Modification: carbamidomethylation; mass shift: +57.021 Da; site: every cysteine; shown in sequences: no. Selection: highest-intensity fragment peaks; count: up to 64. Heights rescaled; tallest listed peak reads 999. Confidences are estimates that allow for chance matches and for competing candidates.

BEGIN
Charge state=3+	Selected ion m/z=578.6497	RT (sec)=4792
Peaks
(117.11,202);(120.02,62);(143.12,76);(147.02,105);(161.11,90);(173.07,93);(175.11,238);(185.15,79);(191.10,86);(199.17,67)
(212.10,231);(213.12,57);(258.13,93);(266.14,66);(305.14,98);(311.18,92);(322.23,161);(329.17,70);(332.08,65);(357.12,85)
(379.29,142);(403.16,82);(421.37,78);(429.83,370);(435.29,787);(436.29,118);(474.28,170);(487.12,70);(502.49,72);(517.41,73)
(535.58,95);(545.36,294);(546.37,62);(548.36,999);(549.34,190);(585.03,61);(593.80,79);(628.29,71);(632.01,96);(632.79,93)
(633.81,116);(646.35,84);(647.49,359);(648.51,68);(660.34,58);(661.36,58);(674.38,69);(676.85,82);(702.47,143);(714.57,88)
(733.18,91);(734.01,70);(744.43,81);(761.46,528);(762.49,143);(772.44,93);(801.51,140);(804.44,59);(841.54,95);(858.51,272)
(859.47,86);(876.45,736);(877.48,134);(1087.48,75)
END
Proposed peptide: GRFLATDDPNVIIFR [confident]
Elemental formula: C79H124N22O22; Error: +0.7 ppm; Intensity explained: 64%; Cleavages seen: 9 of 14; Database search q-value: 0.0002; Observed mass: 1732.927 Da
Interpreted peaks: 120.02: F immonium | 175.11: y1 | 305.14: y2-17 | 322.23: y2 | 429.83: y7^2 | 435.29: y3 | 436.29: y3 isotope | 474.28: b4 | 517.41: a5 | 545.36: b5 | 546.37: b5 isotope | 548.36: y4 | 549.34: y4 isotope | 593.80: b11^2 | 628.29: b6-18 | 646.35: b6 | 647.49: y5 | 648.51: y5 isotope | 744.43: y6-17 or b7-17 | 761.46: y6 or b7 | 841.54: y7-17 | 858.51: y7 | 859.47: y7 isotope | 876.45: b8 | 877.48: b8 isotope | 1087.48: b10

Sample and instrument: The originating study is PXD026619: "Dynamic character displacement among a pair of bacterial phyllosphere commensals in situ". Species in the dataset: Rhizobium sp. Leaf68 and Sphingomonas sp. Leaf257. Two leaf commensal bacteria, Sphingomonas Leaf257 and Rhizobium Leaf68, were recovered from Arabidopsis phyllosphere after mono- or co-colonization and their proteomes compared. Growth on agar served as a reference to in planta conditions. The aim was to test whether co-occurrence shifts proteome allocation. The peptides come from proteins digested with trypsin. Mass spectrometer: Orbitrap Fusion. Fragmentation method: HCD. Fragment m/z values are accurate only to about 0.5.